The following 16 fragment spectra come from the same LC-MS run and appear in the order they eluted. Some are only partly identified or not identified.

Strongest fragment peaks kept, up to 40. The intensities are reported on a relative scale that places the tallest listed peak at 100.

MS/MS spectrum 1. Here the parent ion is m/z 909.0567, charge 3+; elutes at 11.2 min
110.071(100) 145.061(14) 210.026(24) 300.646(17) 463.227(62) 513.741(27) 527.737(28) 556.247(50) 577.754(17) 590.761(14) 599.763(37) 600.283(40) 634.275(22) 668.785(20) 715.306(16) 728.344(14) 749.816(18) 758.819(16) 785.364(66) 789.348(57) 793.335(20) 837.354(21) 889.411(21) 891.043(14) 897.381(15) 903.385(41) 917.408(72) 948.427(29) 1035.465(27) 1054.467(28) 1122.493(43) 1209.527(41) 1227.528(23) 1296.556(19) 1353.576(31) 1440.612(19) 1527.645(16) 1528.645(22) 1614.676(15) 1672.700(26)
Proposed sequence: SGQSSRGEQHGSSSGSSSSYGQHGSGSR
Confidence: 0.99
Not ruled out: none
Assigned peaks:
110.071  imm. H
917.408  b9
785.364  y8
463.227  y5
789.348  b8
556.247  b11^2+
1122.493  y11
1209.527  y12
903.385  precursor-NH3^3+
600.283  y6
599.763  b12^2+
1353.576  y14
948.427  y9
1054.467  b10
527.737  b10^2+
1035.465  y10
1672.700  b18-H2O
1528.645  y16 13C
634.275  b13-H2O^2+
889.411  a9
793.335  b17-H2O^2+
668.785  y14-NH3^2+
1440.612  y15
1296.556  y13
749.816  b16-H2O^2+
300.646  y6^2+
758.819  b16^2+
715.306  b15^2+
1527.645  y16
1614.676  y17
728.344  y7
590.761  b12-H2O^2+
145.061  b2

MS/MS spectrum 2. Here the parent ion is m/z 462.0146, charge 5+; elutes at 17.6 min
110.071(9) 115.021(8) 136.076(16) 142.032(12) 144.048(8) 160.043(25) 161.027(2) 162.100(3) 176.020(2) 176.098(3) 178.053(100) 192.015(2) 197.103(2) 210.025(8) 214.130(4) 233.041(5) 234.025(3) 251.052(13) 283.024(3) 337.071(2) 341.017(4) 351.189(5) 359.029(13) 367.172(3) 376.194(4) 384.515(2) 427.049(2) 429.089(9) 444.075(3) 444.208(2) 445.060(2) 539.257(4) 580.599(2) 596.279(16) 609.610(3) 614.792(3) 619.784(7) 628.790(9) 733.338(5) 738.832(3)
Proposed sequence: GRHESGSRQSSSYGPHGYGSGR
Confidence: 0.99
Not ruled out: none
Assigned peaks:
136.076  imm. Y
596.279  y6
110.071  imm. H
628.790  b12^2+
619.784  b12-H2O^2+
351.189  b3
733.338  y7
539.257  y5
214.130  b2
376.194  y4
738.832  b14^2+
367.172  y7^2+
609.610  y18^3+
176.098  b3^2+
580.599  y17^3+
197.103  b2-NH3
444.208  y9^2+

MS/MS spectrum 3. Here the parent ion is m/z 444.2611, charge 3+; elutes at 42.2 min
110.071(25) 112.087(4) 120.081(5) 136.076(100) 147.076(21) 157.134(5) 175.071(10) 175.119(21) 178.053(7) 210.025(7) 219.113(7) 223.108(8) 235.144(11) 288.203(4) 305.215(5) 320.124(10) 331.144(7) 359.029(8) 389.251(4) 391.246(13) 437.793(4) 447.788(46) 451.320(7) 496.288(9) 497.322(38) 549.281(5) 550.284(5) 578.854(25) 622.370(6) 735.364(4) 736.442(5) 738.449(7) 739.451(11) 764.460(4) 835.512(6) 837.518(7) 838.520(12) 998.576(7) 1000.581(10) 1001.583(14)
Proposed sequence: SSYVLSK[TMTpro]SR
Confidence: 0.99
Not ruled out: none
Assigned peaks:
136.076  imm. Y
447.788  y5^2+
497.322  y6^2+
578.854  y7^2+
147.076  a2
175.119  y1
391.246  y4^2+
175.071  b2
320.124  b3-H2O
622.370  y8^2+
550.284  b5
305.215  intact tag
764.460  y4-NH3
112.087  imm. R-NH3

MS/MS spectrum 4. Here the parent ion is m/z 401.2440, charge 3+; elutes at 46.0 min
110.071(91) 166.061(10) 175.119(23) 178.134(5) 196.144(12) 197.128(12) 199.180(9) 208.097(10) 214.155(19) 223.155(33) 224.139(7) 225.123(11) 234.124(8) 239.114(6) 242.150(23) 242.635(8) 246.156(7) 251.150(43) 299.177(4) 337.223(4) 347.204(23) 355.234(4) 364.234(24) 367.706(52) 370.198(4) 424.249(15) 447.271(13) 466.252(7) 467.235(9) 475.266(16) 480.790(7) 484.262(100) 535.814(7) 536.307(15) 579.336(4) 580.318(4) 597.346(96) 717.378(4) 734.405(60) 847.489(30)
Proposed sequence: LQILHIHTAR
Confidence: 0.99
Not ruled out: none
Assigned peaks:
484.262  y4
597.346  y5
110.071  imm. H
734.405  y6
367.706  y6^2+
251.150  int. LH
223.155  int. LH-CO
847.489  y7
364.234  int. ILH
347.204  y3
242.150  b2
175.119  y1
214.155  a2
424.249  y7^2+
536.307  y9-NH3^2+
225.123  b2-NH3
467.235  y4-NH3
234.124  y4-NH3^2+
242.635  y4^2+
535.814  y9-H2O^2+
466.252  y4-H2O
480.790  y8^2+
224.139  b2-H2O
246.156  y2
239.114  int. HT
299.177  y5^2+
580.318  y5-NH3
579.336  y5-H2O
337.223  b3-H2O
355.234  b3
717.378  y6-NH3

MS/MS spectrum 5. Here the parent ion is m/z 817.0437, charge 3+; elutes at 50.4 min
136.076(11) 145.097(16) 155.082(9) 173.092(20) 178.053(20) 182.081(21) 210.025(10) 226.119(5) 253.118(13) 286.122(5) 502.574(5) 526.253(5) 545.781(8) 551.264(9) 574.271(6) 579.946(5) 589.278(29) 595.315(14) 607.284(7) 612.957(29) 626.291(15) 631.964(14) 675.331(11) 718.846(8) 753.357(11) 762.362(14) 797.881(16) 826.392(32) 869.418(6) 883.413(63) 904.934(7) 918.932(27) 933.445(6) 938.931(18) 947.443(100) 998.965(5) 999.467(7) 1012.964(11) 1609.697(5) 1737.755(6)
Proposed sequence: [TMTpro]-QGC[Carbamidomethyl]RHFVC[Carbamidomethyl]SSAGNAGMATAY
Confidence: 0.99
Not ruled out: none
Assigned peaks:
947.443  b15^2+
883.413  b13^2+
826.392  b12^2+
918.932  b14^2+
182.081  y1
173.092  int. AT
938.931  b15-NH3^2+
145.097  int. AT-CO
797.881  b11^2+
595.315  b7^2+
762.362  b10^2+
253.118  y2
1012.964  b16^2+
753.357  b10-H2O^2+
675.331  b8^2+
136.076  imm. Y
155.082  int. AT-H2O
545.781  b6^2+
718.846  b9^2+

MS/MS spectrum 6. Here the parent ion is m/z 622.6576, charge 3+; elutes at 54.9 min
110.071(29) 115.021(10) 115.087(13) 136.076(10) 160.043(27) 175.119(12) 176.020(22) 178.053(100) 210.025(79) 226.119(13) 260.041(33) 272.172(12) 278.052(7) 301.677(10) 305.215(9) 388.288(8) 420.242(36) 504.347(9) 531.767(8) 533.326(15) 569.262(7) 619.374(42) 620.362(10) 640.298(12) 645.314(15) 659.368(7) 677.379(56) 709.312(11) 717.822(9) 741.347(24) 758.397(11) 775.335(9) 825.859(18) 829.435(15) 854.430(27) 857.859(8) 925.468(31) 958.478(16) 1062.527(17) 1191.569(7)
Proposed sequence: K[TMTpro]ADPQEAINC[Carbamidomethyl]LM[Oxidation]R
Confidence: 0.55
Not ruled out: none
Assigned peaks:
619.374  b3
958.478  y8-CH4SO
645.314  y5-CH4SO
829.435  y7-CH4SO
175.119  y1
758.397  y6-CH4SO
709.312  y5
301.677  b3-NH3^2+
504.347  b2
305.215  intact tag

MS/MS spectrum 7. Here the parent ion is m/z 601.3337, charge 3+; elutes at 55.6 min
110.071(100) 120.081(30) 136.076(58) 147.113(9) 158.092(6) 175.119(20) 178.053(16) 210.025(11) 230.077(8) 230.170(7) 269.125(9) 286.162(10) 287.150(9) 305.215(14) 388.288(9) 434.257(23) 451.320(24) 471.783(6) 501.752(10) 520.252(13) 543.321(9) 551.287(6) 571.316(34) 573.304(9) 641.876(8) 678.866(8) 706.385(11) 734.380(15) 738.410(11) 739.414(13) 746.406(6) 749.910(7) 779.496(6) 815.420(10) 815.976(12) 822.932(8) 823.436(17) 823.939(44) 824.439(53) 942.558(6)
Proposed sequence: FRTDFAEGK[TMTpro]ITGR
Confidence: 0.75
Not ruled out: none
Assigned peaks:
120.081  imm. F
175.119  y1
305.215  intact tag
520.252  b4
287.150  b2-NH3
641.876  y9^2+
678.866  b9^2+
749.910  y11^2+
158.092  y1-NH3

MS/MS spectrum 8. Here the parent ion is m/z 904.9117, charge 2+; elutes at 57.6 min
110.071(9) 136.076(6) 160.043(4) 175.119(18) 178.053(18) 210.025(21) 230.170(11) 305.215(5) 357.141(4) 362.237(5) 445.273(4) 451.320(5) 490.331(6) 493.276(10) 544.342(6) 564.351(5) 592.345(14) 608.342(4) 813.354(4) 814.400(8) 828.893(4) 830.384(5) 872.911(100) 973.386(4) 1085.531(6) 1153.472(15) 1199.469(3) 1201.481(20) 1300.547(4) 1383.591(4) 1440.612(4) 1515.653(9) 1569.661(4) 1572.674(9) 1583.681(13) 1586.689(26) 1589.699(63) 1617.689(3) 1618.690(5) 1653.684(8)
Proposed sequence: [TMTpro]-GMVPM[Oxidation]C[Carbamidomethyl]SYQMER
Confidence: 0.45
Not ruled out: [TMTpro]-GM[Oxidation]VPMC[Carbamidomethyl]SYQMER 0.40
Assigned peaks under the best match:
872.911  precursor-CH4SO^2+
175.119  y1
1153.472  y9-CH4SO
592.345  b3
493.276  b2
136.076  imm. Y
564.351  a3
362.237  b1
305.215  intact tag
973.386  y7
1383.591  y11-CH4SO
813.354  y6
1199.469  y9-H2O

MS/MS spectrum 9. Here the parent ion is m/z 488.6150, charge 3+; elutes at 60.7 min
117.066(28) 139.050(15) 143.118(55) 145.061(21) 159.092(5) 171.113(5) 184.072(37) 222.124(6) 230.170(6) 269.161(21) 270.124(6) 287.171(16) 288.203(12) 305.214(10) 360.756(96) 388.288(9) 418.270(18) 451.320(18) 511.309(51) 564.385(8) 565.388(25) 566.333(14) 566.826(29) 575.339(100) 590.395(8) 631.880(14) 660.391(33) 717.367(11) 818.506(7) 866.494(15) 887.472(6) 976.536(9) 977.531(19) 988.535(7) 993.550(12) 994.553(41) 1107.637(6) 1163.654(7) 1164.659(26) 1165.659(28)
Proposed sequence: GSGIQWDLRK[TMTpro]
Confidence: 0.99
Not ruled out: none
Assigned peaks:
575.339  y6^2+
360.756  y3^2+
143.118  int. GI-CO
511.309  y5^2+
184.072  b3-H2O
660.391  y8^2+
566.826  y6-NH3^2+
117.066  a2
145.061  b2
451.320  y1
418.270  y4^2+
631.880  y7^2+
566.333  y6-H2O^2+
305.214  intact tag
590.395  y2-NH3
818.506  y4-NH3
171.113  int. GI
159.092  imm. W

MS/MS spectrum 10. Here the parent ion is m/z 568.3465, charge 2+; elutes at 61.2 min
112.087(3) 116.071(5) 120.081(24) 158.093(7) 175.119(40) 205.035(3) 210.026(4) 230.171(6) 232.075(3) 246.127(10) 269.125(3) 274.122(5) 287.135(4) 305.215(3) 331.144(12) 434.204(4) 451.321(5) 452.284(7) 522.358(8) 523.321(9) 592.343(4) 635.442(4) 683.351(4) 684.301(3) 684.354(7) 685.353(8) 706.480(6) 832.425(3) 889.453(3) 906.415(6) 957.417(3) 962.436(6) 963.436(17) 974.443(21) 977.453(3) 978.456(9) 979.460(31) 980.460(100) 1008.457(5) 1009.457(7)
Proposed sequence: C[Carbamidomethyl]LGVALAK[TMTpro]
Confidence: 0.90
Not ruled out: none
Assigned peaks:
331.144  b3
246.127  a2
522.358  y2
706.480  y4
451.321  y1
274.122  b2
635.442  y3
305.215  intact tag

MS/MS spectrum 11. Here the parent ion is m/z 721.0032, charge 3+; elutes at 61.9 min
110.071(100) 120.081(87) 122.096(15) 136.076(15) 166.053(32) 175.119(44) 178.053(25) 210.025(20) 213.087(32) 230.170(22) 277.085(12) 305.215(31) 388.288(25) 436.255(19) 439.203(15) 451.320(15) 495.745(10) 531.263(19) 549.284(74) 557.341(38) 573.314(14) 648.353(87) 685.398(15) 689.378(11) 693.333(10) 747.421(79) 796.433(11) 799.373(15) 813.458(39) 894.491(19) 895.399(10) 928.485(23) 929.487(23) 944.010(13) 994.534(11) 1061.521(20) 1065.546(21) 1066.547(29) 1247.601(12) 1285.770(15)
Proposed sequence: [TMTpro]-MHC[Carbamidomethyl]SGLAWHPDVATQM[Oxidation]
Confidence: 0.85
Not ruled out: none
Assigned peaks:
110.071  imm. H
166.053  y1
305.215  intact tag
1061.521  b7
436.255  b1
531.263  b7^2+
439.203  b5^2+
573.314  b2
1247.601  b8
277.085  y2-NH3
495.745  b6^2+

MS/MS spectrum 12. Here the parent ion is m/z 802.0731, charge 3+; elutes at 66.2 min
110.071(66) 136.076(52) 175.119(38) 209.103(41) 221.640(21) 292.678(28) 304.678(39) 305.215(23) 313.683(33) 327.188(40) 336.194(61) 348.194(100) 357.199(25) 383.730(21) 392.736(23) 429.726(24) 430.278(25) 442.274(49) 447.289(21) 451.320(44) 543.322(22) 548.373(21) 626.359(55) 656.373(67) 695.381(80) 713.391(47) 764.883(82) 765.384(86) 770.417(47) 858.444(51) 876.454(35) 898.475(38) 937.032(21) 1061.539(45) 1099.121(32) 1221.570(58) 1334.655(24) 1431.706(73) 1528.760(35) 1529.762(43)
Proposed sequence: [TMTpro]-HTT[Dehydrated]SYPPLC[Carbamidomethyl]YQNPEAALR
Confidence: 0.85
Not ruled out: none
Assigned peaks:
348.194  b4-H2O^2+
765.384  y13^2+ 13C
764.883  y13^2+
695.381  b4-H2O
1431.706  y12
656.373  y6
110.071  imm. H
1221.570  y10
626.359  b3
136.076  imm. Y
858.444  b5-H2O
442.274  b1
713.391  b4
770.417  y7
1061.539  y9
1529.762  y13 13C
304.678  b3-H2O^2+
175.119  y1
898.475  y8
876.454  b5
1528.760  y13
313.683  b3^2+
430.278  y4
357.199  b4^2+
429.726  b5-H2O^2+
1334.655  y11
305.215  intact tag
543.322  b2
221.640  b1^2+

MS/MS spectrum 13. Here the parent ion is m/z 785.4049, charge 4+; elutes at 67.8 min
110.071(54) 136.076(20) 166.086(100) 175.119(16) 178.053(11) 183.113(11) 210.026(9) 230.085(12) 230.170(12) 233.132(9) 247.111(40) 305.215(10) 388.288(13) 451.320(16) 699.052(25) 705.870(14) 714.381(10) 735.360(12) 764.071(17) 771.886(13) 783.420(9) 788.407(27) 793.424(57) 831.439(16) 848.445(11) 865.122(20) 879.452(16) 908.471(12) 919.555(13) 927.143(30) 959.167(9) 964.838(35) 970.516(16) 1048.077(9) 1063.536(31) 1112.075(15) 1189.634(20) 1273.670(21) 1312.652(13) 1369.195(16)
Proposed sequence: VM[Oxidation]LGETNPADSK[TMTpro]PGTIRGDFC[Carbamidomethyl]IQVGR
Confidence: 0.90
Not ruled out: none
Assigned peaks:
793.424  y19^3+
247.111  b2
964.838  y24^3+
927.143  y23^3+
788.407  y14^2+
699.052  y16^3+
865.122  y21^3+
1189.634  y19^2+
831.439  y20^3+
175.119  y1
879.452  y7
183.113  b2-CH4SO
305.215  intact tag
1048.077  y16^2+

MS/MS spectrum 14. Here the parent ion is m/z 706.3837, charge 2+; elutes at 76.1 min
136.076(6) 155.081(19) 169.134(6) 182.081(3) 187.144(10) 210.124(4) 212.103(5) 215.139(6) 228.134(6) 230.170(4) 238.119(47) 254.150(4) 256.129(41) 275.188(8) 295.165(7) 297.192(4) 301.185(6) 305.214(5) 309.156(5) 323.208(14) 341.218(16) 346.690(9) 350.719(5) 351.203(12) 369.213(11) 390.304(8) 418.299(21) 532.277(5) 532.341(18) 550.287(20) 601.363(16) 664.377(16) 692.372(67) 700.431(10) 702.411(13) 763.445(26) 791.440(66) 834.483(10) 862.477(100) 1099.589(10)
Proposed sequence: [TMTpro]-INC[Carbamidomethyl]VAPGTIY
Confidence: 0.99
Not ruled out: none
Assigned peaks:
862.477  b5
692.372  b3
791.440  b4
238.119  int. PGT-H2O
256.129  int. PGT
763.445  a4
418.299  b1
550.287  y5
155.081  int. PG
532.341  b2
664.377  a3
369.213  int. PGTI
187.144  int. TI-CO
834.483  a5
1099.589  b8-H2O
390.304  a1
295.165  y2
136.076  imm. Y
215.139  int. TI
305.214  intact tag
532.277  y5-H2O
182.081  y1

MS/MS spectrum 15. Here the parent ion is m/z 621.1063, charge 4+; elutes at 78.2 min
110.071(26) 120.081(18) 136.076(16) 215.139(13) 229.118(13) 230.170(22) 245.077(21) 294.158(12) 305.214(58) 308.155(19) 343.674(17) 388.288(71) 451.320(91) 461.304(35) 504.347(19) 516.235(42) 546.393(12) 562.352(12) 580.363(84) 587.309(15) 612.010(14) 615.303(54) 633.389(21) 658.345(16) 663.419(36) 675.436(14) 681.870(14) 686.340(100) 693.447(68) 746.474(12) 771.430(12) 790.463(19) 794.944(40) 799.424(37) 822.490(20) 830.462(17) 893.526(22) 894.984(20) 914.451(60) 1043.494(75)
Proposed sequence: RAC[Carbamidomethyl]QVALDEIK[TMTpro]AELEK[TMTpro]
Confidence: 0.99
Not ruled out: none
Assigned peaks:
686.340  b6
451.320  y1
580.363  y2
1043.494  b9
693.447  y3
914.451  b8
305.214  intact tag
615.303  b5
516.235  b4
794.944  b11^2+
799.424  b7
663.419  y6^2+
893.526  y5
245.077  int. DE
633.389  int. K[TMTpro]AE
822.490  y4
894.984  b13^2+
790.463  int. DEIK[TMTpro]
504.347  int. K[TMTpro]A
308.155  b5^2+
343.674  b6^2+
830.462  b12^2+
658.345  a6
587.309  a5
675.436  y3-H2O
229.118  int. LD
562.352  y2-H2O
546.393  int. IK[TMTpro]
771.430  a7
746.474  int. EIK[TMTpro]A

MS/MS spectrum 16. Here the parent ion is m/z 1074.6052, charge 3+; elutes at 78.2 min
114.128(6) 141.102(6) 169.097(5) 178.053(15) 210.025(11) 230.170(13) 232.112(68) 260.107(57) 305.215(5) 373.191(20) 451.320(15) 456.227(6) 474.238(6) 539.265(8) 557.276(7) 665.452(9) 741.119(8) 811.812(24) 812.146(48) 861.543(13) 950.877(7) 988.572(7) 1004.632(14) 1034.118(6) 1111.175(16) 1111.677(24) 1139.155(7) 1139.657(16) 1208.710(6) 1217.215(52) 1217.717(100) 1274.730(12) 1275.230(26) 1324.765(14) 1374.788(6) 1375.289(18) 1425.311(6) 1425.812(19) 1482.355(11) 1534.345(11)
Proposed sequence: C[Carbamidomethyl]VLTTVDPDTGIIDRK[TMTpro]EPLETLK[TMTpro]
Confidence: 0.90
Not ruled out: none
Assigned peaks:
1217.717  y16^2+ 13C
232.112  a2
260.107  b2
1217.215  y16^2+
1275.230  y17^2+ 13C
1111.677  y14^2+ 13C
373.191  b3
1425.812  y20^2+ 13C
1375.289  y19^2+ 13C
1111.175  y14^2+
451.320  y1
1004.632  y6
861.543  y9^2+
1274.730  y17^2+
665.452  y3
557.276  b5-H2O
1208.710  y16-NH3^2+
1425.311  y20^2+
1374.788  y19^2+
474.238  b4
456.227  b4-H2O
305.215  intact tag

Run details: The study covers Acyrthosiphon pisum and Mus musculus. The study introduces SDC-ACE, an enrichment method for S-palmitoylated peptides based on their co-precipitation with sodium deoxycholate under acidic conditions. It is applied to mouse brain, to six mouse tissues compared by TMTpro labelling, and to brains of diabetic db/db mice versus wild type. The sample: material: tissue membrane protein fraction (pooled TMT mix of six tissues); tmt channels: kidney, heart, brain, liver, brown adipose tissue, white adipose tissue (2 replicates each), tissue mixture; extract: SDC-ACE enriched de-palmitoylated peptides; method: TMTpro labelling, high pH RP fractionation, Orbitrap Exploris 480, HCD; fraction: high pH fraction 04. The sample was digested using trypsin. The method of fragmentation was HCD.